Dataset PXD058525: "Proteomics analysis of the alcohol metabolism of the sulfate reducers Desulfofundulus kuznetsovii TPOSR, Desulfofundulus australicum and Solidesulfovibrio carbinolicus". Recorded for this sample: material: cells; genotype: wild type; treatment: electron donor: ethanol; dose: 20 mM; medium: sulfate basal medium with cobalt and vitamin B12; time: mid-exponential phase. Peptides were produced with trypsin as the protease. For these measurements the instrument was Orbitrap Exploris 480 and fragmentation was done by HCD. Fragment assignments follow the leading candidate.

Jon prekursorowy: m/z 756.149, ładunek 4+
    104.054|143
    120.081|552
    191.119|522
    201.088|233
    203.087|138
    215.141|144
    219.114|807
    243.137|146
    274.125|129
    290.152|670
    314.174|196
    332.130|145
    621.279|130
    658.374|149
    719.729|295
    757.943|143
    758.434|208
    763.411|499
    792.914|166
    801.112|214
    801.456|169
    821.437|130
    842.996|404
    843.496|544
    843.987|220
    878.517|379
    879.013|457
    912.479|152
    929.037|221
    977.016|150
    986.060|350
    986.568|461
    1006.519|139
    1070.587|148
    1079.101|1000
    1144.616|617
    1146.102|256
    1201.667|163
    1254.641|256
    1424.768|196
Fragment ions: [(104.054, "M immonium"), (120.081, "F immonium"), (191.119, "a2"), (201.088, "int AE"), (203.087, "int AM"), (215.141, "int EI-CO"), (219.114, "b2"), (243.137, "int EI"), (274.125, "int AAM"), (290.152, "b3"), (314.174, "int AEI"), (332.130, "int MAE"), (621.279, "b6"), (719.729, "y21^3"), (757.943, "y14^2"), (763.411, "y22^3"), (801.112, "y23^3"), (842.996, "y16^2"), (843.496, "y16^2 isotope"), (878.517, "y17^2"), (879.013, "y17^2 isotope"), (929.037, "y18^2"), (986.060, "y19^2"), (986.568, "y19^2 isotope"), (1070.587, "y21-NH3^2"), (1079.101, "y21^2"), (1144.616, "y22^2")]
Candidates, best first: {"FAAMAEIMGENTAGLSTRDAAELALKAIR": "90%"}
Modified residues: none | Formula: C129H217N37O42S2 | Bonds covered: 10 of 28 | Protein match: L-threonine dehydrogenase (C3Y92_00550, A0A4P6HFU0) | Location: 304-332 | Measured neutral mass: 3020.567 Da